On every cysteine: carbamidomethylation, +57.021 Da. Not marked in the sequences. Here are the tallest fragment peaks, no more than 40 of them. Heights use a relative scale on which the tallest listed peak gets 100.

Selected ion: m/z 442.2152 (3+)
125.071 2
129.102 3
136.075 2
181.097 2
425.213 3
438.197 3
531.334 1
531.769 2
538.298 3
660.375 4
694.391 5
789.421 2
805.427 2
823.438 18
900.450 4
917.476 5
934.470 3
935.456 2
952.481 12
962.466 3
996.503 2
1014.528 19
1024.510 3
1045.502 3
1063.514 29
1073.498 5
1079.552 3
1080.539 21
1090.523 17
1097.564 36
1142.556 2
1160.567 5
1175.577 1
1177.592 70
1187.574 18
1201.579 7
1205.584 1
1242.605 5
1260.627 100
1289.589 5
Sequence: M[Oxidation]PQEERLSRY [near certain]
PTMs: oxidation on M1
Chemical formula: C55H89N17O19S
Mass error: -0.3 ppm
Cleavages seen: 7 of 9
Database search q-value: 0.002
Neutral mass: 1323.624 Da
Residues whose order the peaks leave open: S8-Y10
Explained peaks:
ion	m/z
Imm-Y	136.075
b2-64	181.097
y3	425.213
b4-64	438.197
y8-18^2+	531.769
y4	538.298
y5	694.391
y6-18	805.427
y6	823.438
y7-18	934.470
y7-17	935.456
y7	952.481
y8-17	1063.514
b9-64	1079.552
y8	1080.539
y9-17	1160.567
y9	1177.592

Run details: Sample details: organism: Homo sapiens infected with Mycobacterium bovis BCG; strain: THP-1; material: macrophage-like cells (PMA-differentiated); treatment: infection with BCG-GFP; extract: HLA class I-bound peptides (W6/32 immunoprecipitation); fraction: pooled even HPLC fractions. No protease digestion was performed before the peptides were measured. Measured on Orbitrap Fusion Lumos.